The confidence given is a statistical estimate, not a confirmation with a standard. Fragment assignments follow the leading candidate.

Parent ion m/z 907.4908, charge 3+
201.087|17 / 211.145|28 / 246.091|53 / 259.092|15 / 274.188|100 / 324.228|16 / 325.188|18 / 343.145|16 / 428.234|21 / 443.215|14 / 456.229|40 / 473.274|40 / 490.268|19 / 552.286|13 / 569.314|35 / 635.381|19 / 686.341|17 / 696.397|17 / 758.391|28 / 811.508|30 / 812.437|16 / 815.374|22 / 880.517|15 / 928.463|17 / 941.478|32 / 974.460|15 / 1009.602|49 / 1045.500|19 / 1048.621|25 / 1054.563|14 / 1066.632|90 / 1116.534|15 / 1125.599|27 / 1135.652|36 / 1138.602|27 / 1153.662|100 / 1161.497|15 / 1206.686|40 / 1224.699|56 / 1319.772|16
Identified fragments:
y2+: 274.188
y7+: 811.508
y9+: 1009.602
y10+: 1066.632
y11+: 1153.662
y12+: 1224.699
b2+: 246.091
b3+: 343.145
b4+: 456.229
b5+: 569.314
b8+: 812.437
b9+: 941.478
b10+: 1054.563
b11+: 1125.599
y10-H2O+: 1048.621
y11-H2O+: 1135.652
y12-H2O+: 1206.686
y13-H2O+: 1319.772
b5-NH3+: 552.286
a4+: 428.234
int. AE: 201.087
int. PL: 211.145
int. EE: 259.092
int. PLI: 324.228
int. NPL: 325.188
int. ELAE: 443.215
int. PPVLLD: 635.381
Likeliest peptide: MNPLITAAELAEELASGTPPVLLDVR [99%]
PTMs: none | Chemical formula: C120H202N30O39S | Precursor error: +1.5 ppm | Intensity explained: 78% | Bonds covered: 14 of 25 | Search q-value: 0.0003 | Protein: 3-mercaptopyruvate sulfurtransferase (sseA, A0ABY3YWZ4) | Location: 1-26 | Organism: Streptomyces rimosus | Measured neutral mass: 2719.451 Da | Order not fixed by the main ion series: M1-N2, T6-A8, E12-L14, T18-P19, P20-D24, V25-R26

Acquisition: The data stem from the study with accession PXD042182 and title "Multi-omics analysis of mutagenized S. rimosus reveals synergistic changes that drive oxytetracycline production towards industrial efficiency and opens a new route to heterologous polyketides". Species: Streptomyces rimosus subsp. rimosus. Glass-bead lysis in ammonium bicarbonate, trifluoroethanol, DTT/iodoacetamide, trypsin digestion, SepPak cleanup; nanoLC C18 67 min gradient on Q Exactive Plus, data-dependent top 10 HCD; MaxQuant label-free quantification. Proteolytic enzyme: trypsin. Processing: isotope clusters collapsed and converted to charge 1; other peaks left as measured.